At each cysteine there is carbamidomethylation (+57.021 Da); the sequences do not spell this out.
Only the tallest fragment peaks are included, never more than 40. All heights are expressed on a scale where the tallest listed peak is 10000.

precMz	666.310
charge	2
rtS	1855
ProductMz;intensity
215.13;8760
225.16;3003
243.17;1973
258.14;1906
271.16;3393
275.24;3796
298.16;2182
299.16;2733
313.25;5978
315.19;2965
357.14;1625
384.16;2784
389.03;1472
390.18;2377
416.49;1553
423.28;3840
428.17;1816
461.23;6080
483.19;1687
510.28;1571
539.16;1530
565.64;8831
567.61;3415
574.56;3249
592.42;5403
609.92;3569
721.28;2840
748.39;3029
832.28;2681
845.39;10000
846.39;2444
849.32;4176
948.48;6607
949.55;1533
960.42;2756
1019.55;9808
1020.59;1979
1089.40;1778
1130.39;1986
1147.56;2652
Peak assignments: y3 390.18, y4 461.23, y7 748.39, y8 845.39, y8^2 423.28, y9 960.42, y10 1089.40, b2 243.17, y2-H2O 315.19, b2-H2O 225.16, a2 215.13, y8 13C 846.39
Candidate sequences:
* ELEDPSAEAGWK: confident
Modifications: none | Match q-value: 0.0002 | Protein match: Stage II sporulation protein B (spoIIB, P37575) | Order not fixed by the main ion series: E1-L2, S6-E8, G10-K12

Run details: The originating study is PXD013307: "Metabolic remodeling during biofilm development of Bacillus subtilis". This sample is of Bacillus subtilis subsp. subtilis NCIB 3610 = ATCC 6051 = DSM 10 origin. Sample conditions: strain: NCIB 3610; material: pellicle biofilm cells; time: 28 h. Proteolysis was carried out with trypsin. Fragmentation was carried out by HCD. Fragments were measured at unit resolution, so match them within 0.5 m/z.